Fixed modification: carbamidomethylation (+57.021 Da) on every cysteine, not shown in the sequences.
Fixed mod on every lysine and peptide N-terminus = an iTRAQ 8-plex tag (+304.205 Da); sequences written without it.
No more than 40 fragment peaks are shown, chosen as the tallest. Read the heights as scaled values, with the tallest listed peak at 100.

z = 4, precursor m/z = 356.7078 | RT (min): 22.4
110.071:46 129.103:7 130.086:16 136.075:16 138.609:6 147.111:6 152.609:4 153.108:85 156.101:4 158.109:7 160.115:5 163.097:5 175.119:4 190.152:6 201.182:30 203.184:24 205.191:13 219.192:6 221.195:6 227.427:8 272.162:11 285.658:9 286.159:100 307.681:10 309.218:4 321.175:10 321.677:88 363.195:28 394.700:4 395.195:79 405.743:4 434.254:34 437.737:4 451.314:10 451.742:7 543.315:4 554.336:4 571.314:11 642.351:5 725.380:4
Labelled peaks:
451.314  y1 +K
434.254  b1 +E
571.314  b2 +H
286.159  b2²⁺
642.351  b3 +A
321.677  b3²⁺
395.195  b4²⁺ +M[+15.9949]
451.742  b5²⁺ +L
725.380  b4-CH4SO
543.315  a2
110.071  imm. H
What it could be:
- EHAM[+15.9949]LAK: 95%
PTMs: oxidation on M4 | Formula: C48[13C]14H106N16[15N]2O17S | Monoisotopic mass: 1422.8114 Da | Precursor error: -6.6 ppm | Explained intensity: 53% | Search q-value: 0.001 | Observed mass: 1422.802 Da | Residues the ladder does not order: none

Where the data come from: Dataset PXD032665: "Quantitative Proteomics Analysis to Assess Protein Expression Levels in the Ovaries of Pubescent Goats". This one is from Capra hircus. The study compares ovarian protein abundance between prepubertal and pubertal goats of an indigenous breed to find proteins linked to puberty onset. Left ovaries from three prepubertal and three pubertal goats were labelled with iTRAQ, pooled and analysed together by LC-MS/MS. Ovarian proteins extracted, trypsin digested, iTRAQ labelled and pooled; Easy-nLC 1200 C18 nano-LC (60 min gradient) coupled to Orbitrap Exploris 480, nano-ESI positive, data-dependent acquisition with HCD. Conditions of this sample: strain: Anhui white goat; material: ovary; itraq mix: prepubertal and pubertal ovaries. Digestion: trypsin.